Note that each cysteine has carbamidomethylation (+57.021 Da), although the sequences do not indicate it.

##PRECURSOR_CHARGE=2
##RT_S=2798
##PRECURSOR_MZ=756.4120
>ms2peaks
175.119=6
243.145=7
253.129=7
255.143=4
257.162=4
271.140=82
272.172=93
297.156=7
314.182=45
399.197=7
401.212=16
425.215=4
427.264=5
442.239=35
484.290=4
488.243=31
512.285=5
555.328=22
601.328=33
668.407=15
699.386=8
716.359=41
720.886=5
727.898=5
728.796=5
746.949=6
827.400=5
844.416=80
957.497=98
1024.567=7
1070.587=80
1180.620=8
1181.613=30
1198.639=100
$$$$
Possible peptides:
#1 AK(+114.04)QLLQDISEPR (prob. 99%)
Mods: a diglycine remnant of ubiquitin on K2 | Calculated mass: 1510.8104 Da | Error: -0.6 ppm | Intensity explained: 84% | Backbone bonds with an ion: 11 of 11 | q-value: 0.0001 | Protein's organism: Mus musculus | Precursor neutral mass: 1510.809 Da | Stretches of unproven order: none
Peak assignments:
175.119	y1+
255.143	y2-NH3+
272.172	y2+
297.156	b2-NH3+
314.182	b2+
401.212	y3+
425.215	b3-NH3+
442.239	b3+
484.290	internal K(+114.04)QL
488.243	y4+
555.328	b4+
601.328	y5+
668.407	b5+
716.359	y6+
720.886	y11++
827.400	y7-NH3+
844.416	y7+
957.497	y8+
1024.567	b8+
1070.587	y9+
1180.620	y10-H2O+
1181.613	y10-NH3+
1198.639	y10+

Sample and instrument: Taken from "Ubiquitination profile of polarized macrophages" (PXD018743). Sample from Mus musculus. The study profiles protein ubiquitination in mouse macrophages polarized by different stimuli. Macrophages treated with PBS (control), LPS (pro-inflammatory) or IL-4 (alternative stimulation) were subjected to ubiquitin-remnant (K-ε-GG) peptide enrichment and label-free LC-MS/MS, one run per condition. Sample conditions: material: macrophages; treatment: lipopolysaccharide; extract: K-ε-GG ubiquitin remnant peptide enrichment. The sample was digested using trypsin. Fragmentation by HCD; spectra measured on Q Exactive.